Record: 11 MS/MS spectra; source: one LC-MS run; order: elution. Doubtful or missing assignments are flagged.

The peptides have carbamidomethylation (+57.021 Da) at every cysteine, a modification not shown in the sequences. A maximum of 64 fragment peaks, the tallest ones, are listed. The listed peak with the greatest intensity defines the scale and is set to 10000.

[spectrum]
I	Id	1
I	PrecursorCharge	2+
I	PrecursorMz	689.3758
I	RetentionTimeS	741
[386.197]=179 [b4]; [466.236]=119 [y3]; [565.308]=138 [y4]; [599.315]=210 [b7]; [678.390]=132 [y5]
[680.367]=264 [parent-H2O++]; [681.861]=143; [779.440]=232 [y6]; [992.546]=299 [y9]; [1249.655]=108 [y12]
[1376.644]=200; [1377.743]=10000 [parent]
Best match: KAADGGVTIVQYR [good]
Elemental formula: C60H100N18O19
Precursor mass error: -3.0 ppm
Intensity explained: 97%
Protein: Thiamine-phosphate synthase (thiE, B2UP54)
Organism: Akkermansia muciniphila
Neutral mass: 1376.737 Da
Residues the ladder does not order: A2-D4, G5-V7, Q11-R13

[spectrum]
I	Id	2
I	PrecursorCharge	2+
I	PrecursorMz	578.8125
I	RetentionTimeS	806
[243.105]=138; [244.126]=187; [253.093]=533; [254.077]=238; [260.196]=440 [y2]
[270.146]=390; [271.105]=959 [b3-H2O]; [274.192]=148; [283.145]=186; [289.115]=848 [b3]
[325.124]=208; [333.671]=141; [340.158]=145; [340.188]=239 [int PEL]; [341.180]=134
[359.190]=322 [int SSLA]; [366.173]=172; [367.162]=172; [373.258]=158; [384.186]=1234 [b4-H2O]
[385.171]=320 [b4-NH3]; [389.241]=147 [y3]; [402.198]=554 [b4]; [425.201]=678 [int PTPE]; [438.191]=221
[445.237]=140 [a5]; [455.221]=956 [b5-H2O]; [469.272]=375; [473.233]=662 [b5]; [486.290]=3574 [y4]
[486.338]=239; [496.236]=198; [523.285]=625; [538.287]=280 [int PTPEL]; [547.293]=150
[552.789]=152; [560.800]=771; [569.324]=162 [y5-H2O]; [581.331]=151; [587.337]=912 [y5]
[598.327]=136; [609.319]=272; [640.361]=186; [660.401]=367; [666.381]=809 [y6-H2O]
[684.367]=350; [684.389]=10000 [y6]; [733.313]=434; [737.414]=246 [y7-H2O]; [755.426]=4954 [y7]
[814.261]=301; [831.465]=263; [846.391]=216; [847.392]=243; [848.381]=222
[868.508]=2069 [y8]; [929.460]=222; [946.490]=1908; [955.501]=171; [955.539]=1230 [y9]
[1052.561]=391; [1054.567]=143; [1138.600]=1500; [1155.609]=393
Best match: NSSLAPTPELK [firm]
Elemental formula: C50H85N13O18
Precursor mass error: -2.7 ppm
Intensity explained: 70%
Protein: Glucose-6-phosphate isomerase (pgi, B2UNS2)
Organism: Akkermansia muciniphila
Neutral mass: 1155.610 Da
Residues the ladder does not order: N1-S2, L10-K11

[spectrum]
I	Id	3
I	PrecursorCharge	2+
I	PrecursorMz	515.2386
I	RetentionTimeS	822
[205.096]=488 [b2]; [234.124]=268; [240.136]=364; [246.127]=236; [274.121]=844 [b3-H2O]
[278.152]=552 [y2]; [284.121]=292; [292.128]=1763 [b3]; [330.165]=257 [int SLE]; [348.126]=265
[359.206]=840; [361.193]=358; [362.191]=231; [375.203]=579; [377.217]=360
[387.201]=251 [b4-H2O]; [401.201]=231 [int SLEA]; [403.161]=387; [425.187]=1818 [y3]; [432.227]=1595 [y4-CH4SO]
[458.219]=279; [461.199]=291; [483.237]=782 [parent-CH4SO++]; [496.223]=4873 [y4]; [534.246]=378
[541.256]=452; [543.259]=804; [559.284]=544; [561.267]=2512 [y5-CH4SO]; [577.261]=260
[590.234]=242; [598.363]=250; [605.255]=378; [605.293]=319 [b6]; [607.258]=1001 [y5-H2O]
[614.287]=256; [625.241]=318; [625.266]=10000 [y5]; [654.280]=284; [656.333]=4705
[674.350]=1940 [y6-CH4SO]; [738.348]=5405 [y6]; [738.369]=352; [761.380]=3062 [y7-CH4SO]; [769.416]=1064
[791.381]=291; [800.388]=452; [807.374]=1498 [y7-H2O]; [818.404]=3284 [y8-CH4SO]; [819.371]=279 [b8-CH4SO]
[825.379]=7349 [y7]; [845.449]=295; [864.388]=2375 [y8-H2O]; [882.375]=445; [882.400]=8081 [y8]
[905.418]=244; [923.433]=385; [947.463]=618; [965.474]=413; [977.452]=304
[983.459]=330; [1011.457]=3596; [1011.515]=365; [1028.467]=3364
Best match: FGSLEAM[+15.9949]MK [good]
Elemental formula: C44H72N10O14S2
Precursor mass error: -4.3 ppm
Intensity explained: 70%
Protein: Superoxide dismutase (Amuc_1592, B2ULM5)
Organism: Akkermansia muciniphila
Neutral mass: 1028.463 Da
Residues the ladder does not order: M8-K9

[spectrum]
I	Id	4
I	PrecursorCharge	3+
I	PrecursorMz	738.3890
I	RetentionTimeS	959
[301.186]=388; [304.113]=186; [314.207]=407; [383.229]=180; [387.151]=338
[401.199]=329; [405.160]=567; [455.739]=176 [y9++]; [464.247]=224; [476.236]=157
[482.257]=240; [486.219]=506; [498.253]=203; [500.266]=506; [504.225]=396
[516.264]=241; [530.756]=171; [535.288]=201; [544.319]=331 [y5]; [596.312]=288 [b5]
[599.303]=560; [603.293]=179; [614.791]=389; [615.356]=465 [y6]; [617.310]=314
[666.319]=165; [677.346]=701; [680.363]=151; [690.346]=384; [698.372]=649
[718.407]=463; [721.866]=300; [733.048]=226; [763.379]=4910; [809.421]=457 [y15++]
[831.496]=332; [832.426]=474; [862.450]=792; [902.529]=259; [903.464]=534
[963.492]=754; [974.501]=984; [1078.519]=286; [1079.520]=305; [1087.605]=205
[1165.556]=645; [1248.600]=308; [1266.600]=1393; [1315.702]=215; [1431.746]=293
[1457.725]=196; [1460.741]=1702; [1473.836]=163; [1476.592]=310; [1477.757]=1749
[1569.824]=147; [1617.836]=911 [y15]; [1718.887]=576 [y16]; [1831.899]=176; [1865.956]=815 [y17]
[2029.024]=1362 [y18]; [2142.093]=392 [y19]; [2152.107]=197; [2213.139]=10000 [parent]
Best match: ALYFTPDRIPEGTHAGQLAR [good]
Elemental formula: C99H153N29O29
Precursor mass error: +2.8 ppm
Intensity explained: 37%
Protein: Membrane-fusion protein-like protein (Amuc_1060, B2UR01)
Organism: Akkermansia muciniphila
Neutral mass: 2212.145 Da
Residues the ladder does not order: P6-E11, G12-H14, G16-R20
Likely also present: SNGMGQALTSNLGVK, 2+, precursor 738.87. Ions: y7 718.41, y8 831.50, y9 902.53, y11 1087.61

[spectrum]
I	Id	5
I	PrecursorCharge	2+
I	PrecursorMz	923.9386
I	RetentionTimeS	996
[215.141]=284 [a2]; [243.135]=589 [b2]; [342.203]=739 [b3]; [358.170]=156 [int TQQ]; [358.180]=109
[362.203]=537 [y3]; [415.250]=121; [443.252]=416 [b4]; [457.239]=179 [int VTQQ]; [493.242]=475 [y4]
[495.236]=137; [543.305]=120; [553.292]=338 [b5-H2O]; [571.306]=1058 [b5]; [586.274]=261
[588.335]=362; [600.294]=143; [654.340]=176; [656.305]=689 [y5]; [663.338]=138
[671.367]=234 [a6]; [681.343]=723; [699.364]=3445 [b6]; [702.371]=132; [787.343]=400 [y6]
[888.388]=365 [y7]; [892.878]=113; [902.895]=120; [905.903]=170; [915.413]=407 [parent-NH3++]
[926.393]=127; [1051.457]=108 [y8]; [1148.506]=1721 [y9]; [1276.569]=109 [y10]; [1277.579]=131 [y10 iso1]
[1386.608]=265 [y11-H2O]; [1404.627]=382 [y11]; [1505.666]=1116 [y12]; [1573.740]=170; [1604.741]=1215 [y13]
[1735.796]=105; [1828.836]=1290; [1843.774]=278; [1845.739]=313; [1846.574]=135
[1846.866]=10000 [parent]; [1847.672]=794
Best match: IEVTQQPYTMYMSQK [firm]
Elemental formula: C81H127N19O26S2
Precursor mass error: -0.8 ppm
Intensity explained: 81%
Protein: Trypsin-like protein serine protease typically periplasmic contain C-terminal PDZ domain-like protein (Amuc_0670, B2UPX2)
Organism: Akkermansia muciniphila
Neutral mass: 1845.863 Da
Residues the ladder does not order: I1-E2, S13-K15

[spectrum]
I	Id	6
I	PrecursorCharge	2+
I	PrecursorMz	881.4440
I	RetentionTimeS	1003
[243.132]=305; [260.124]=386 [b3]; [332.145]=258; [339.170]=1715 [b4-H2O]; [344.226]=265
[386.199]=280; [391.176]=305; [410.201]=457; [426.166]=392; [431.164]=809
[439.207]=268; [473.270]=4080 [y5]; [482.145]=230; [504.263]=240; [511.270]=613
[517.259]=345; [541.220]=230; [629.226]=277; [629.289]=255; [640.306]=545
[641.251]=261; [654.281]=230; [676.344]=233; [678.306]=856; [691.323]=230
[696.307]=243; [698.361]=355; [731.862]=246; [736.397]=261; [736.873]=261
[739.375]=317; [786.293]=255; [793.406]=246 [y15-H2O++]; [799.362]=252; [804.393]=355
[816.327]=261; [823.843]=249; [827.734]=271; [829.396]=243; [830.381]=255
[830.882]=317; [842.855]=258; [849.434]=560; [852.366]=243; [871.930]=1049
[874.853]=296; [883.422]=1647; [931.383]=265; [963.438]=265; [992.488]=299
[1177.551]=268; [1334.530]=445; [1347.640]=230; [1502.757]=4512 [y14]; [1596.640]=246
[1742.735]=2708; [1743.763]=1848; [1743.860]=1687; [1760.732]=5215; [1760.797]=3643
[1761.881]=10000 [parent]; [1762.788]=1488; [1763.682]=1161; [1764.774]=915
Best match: TGTPM[+15.9949]WSQTVAIPASAK [tentative]; else LEGSGDGKRWATIEDK [speculative]
Neutral mass: 1760.873 Da

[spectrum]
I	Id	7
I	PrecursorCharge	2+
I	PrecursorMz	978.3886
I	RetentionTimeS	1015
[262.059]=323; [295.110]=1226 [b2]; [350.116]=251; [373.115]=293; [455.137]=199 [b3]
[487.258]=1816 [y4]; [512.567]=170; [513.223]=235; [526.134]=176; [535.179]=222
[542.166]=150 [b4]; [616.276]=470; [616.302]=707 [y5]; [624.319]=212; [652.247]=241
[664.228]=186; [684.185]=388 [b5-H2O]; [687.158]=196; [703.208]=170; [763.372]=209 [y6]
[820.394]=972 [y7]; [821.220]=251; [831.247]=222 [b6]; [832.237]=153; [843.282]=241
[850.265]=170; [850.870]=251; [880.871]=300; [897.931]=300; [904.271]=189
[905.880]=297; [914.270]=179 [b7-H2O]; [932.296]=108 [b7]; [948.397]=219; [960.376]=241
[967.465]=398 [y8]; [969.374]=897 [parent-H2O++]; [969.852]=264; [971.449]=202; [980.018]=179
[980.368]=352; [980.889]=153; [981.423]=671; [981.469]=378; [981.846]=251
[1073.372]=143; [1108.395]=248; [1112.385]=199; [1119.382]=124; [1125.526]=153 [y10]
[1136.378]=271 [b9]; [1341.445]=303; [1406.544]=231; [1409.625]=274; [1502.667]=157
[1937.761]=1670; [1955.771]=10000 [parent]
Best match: M[+15.9949]FCSCETGFGFEPNTR [firm]
Elemental formula: C82H118N22O28S3
Precursor mass error: -1.1 ppm
Intensity explained: 61%
Protein: Aspartyl/glutamyl-tRNA(Asn/Gln) amidotransferase subunit B (gatB, B2UMA7)
Organism: Akkermansia muciniphila
Neutral mass: 1954.763 Da
Residues the ladder does not order: M1-F2, C5-E6, P13-R16

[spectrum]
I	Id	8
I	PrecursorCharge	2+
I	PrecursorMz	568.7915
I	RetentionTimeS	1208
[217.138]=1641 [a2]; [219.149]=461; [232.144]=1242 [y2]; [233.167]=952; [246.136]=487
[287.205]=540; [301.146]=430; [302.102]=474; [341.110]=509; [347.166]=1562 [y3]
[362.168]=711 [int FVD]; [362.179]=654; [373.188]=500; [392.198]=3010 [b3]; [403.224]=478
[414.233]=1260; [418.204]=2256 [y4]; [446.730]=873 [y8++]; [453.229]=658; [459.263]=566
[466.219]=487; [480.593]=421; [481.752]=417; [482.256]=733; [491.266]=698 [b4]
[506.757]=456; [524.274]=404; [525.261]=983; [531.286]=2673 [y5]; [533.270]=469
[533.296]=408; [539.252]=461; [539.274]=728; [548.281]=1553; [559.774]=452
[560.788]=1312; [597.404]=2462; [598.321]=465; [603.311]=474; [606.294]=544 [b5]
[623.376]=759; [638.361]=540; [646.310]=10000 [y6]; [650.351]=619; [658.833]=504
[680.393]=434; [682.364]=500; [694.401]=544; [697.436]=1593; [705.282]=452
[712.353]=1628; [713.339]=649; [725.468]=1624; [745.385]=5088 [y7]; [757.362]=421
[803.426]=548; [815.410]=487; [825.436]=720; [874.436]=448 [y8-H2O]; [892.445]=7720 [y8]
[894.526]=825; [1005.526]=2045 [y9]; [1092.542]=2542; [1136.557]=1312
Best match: MIFVDLADGR [firm]
Elemental formula: C50H81N13O15S
Precursor mass error: -1.0 ppm
Intensity explained: 52%
Protein: Phosphoglucomutase/phosphomannomutase alpha/beta/alpha domain I (Amuc_0155, B2ULV5)
Organism: Akkermansia muciniphila
Neutral mass: 1135.568 Da
Residues the ladder does not order: G9-R10

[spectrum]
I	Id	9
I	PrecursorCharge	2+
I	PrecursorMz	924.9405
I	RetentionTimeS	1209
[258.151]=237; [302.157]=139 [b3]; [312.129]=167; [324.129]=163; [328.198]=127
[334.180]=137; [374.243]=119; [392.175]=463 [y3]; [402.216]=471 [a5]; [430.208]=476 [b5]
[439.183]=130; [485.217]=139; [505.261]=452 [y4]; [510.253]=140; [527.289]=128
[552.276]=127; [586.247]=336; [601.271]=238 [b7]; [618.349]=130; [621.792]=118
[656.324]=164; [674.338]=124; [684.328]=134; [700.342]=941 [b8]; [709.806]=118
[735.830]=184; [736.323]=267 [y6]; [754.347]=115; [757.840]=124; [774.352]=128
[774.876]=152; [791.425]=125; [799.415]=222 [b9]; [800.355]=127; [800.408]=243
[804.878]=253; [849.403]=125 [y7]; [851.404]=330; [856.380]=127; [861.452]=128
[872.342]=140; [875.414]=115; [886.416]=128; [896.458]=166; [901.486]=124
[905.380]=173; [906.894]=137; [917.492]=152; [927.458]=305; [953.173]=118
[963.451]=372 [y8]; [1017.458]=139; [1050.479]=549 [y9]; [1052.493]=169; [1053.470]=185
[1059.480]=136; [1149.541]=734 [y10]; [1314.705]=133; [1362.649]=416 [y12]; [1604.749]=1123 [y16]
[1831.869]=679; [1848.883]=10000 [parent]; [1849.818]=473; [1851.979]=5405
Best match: MLGGAGNVVSNLCALGCR [firm]
Elemental formula: C74H129N25O24S3
Precursor mass error: -7.6 ppm
Intensity explained: 55%
Protein: Bifunctional protein HldE (hldE, B2UNE1)
Organism: Akkermansia muciniphila
Neutral mass: 1847.866 Da
Residues the ladder does not order: M1-L2, G4-A5, C13-A14, G16-R18

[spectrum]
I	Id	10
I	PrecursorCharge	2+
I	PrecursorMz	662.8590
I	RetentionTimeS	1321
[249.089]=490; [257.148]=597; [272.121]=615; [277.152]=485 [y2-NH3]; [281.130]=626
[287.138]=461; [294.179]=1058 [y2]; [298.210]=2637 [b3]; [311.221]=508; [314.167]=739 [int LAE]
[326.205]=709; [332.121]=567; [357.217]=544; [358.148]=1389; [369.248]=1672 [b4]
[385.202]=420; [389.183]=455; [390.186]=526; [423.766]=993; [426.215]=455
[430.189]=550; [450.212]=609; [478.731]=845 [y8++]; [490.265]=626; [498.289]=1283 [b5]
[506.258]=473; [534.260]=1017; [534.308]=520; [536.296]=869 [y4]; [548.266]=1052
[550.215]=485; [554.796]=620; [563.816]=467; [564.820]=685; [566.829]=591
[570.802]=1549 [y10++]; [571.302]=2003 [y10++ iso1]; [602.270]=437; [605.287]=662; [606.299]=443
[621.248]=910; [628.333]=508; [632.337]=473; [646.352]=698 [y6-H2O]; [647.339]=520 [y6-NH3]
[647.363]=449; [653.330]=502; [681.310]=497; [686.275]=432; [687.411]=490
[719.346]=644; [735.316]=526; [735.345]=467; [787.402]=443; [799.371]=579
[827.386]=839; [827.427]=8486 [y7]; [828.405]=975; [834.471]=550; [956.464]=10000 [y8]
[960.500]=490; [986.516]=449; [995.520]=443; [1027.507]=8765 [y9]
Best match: ALLAEYGAEIFK [good]
Elemental formula: C63H97N13O18
Precursor mass error: -3.0 ppm
Intensity explained: 59%
Protein: Homoserine dehydrogenase (Amuc_1964, B2UNR1)
Organism: Akkermansia muciniphila
Neutral mass: 1323.703 Da
Residues the ladder does not order: A1-L2, Y6-A8, E9-I10, F11-K12

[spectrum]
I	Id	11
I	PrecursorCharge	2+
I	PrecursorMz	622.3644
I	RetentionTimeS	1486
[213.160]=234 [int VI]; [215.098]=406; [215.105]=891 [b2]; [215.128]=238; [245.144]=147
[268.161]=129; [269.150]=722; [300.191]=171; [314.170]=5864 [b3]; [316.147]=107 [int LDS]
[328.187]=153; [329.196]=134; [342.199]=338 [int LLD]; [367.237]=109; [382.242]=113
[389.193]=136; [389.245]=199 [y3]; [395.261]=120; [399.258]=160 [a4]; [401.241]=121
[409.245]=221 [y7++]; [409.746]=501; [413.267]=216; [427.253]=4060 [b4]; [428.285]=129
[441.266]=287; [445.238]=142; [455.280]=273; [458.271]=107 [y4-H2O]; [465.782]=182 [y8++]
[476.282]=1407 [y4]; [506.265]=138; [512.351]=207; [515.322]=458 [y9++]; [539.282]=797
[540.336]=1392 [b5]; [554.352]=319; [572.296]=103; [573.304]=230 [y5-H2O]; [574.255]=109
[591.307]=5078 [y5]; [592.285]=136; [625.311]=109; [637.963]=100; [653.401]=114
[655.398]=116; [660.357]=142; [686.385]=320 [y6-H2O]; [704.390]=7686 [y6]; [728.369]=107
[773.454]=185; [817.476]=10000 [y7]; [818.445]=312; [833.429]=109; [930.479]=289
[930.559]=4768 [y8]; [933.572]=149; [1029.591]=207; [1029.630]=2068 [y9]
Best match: DVVILLDSLTR [firm]
Elemental formula: C55H98N14O18
Precursor mass error: -3.3 ppm
Intensity explained: 85%
Protein: Transcription termination factor Rho (rho, B2UR37)
Organism: Akkermansia muciniphila
Neutral mass: 1242.714 Da
Residues the ladder does not order: D1-V2, L9-R11

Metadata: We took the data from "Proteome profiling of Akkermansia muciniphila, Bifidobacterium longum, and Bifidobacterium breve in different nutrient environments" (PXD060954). Biological source: Akkermansia muciniphila ATCC BAA-835. Sample conditions: strain: ATCC BAA-835; treatment: monoculture; medium: BHI base medium; material: cell pellet; time: 24 h. The proteins were cleaved with trypsin. Which instrument? timsTOF Pro.